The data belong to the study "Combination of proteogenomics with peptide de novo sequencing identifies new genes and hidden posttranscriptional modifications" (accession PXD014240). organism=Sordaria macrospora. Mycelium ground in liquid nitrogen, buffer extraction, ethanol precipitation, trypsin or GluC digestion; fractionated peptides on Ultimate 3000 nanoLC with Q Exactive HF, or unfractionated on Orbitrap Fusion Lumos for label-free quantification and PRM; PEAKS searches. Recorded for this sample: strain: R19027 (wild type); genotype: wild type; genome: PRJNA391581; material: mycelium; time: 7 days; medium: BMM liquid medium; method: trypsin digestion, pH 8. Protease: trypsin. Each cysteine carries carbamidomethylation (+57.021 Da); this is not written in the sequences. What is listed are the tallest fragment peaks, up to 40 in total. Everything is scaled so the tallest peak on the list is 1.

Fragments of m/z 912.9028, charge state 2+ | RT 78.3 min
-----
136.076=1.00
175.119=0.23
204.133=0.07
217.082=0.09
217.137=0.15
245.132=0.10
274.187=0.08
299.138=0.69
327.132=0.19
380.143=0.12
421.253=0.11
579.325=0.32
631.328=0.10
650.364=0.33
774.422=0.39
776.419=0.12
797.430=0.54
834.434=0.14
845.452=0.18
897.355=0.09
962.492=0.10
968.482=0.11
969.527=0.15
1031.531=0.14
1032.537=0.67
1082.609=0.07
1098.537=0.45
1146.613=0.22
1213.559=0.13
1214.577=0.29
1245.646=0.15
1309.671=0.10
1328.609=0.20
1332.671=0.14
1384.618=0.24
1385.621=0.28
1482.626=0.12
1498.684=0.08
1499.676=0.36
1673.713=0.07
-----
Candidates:
1) YYNGNDWDFASAFVR, probability 0.99
Mods: none
Error: +0.4 ppm
Intensity explained: 51%
Cleavages seen: 10 of 14
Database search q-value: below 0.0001
Residues the ladder does not order: G4-N5, W7-D8, S11-A12
Fragment annotation:
175.119: y1
274.187: y2
421.253: y3
579.325: y5
650.364: y6
797.430: y7
1098.537: y9
1213.559: y10
1384.618: y12
1498.684: y13
327.132: b2
299.138: a2
136.076: immonium Y
1385.621: y12 13C